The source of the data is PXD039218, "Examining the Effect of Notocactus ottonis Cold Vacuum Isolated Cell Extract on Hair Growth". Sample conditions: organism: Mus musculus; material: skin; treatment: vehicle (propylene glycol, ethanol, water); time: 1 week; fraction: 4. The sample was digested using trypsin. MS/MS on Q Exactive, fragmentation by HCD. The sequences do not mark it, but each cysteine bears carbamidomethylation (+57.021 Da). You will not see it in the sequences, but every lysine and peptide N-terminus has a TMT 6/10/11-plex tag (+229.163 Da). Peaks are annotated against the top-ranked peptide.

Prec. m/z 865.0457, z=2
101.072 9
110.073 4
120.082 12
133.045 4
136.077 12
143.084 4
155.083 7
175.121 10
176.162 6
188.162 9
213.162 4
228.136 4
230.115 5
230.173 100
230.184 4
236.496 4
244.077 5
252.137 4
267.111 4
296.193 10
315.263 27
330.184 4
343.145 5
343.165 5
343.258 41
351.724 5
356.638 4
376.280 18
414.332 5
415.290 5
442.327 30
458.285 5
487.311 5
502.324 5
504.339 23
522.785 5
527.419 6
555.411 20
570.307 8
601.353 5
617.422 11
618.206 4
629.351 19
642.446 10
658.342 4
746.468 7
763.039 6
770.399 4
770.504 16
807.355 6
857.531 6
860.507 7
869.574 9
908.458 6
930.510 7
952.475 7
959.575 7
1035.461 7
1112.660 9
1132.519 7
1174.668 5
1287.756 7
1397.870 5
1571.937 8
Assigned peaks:
m/z 101.07: Q immonium
m/z 213.16: int(VL)
m/z 228.14: int(QV)
m/z 230.17: intact tag
m/z 315.26: a1
m/z 343.17: int(VNE)
m/z 343.26: b1
m/z 376.28: y1
m/z 414.33: a2
m/z 442.33: b2
m/z 487.31: y2-NH3
m/z 504.34: y2
m/z 527.42: a3
m/z 555.41: b3
m/z 617.42: y3
m/z 642.45: b4
m/z 746.47: y4
m/z 770.50: b5
m/z 860.51: y5
m/z 869.57: b6
m/z 959.58: y6
m/z 1112.66: b8
m/z 1174.67: y8
m/z 1287.76: y9
Proposed peptides: {"IVLSQVNEIQK": "almost certain, 99%"}
PTMs: only the fixed ones | Chemical formula: C72[13C]8H139N17[15N]2O22 | Calculated mass: 1728.0551 Da | Bond coverage: 10 of 10 | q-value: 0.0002